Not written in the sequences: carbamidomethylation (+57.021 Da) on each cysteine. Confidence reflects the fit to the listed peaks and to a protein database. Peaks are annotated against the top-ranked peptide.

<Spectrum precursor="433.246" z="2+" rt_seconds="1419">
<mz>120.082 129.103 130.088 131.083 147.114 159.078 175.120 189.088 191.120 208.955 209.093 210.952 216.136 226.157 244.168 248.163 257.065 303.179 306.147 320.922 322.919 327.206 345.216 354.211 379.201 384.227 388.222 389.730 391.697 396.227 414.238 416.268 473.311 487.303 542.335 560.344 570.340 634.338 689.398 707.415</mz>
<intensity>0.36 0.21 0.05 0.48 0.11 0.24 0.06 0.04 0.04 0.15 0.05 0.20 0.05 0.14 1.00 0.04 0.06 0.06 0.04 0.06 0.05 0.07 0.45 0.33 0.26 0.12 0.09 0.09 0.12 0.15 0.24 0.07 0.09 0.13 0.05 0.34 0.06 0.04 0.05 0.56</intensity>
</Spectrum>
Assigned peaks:
y1	147.11
y2	248.16
y3	345.22
y4	473.31
y5	560.34
y6	707.42
y6(2+)	354.21
y7(2+)	389.73
b2	159.08
b3	306.15
y1-H2O	129.10
y1-NH3	130.09
y3-H2O	327.21
y5-H2O	542.34
y6-H2O	689.40
a2	131.08
SK internal	216.14
KP internal	226.16
SKPT internal	414.24
F immonium	120.08
Candidate peptides:
1) SAFSKPTK | confident
Modified residues: none
Backbone bonds with an ion: 7 of 7
Residues the ladder does not order: none

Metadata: The sample was taken from Homo sapiens. The digestion used trypsin. Fragmentation: HCD.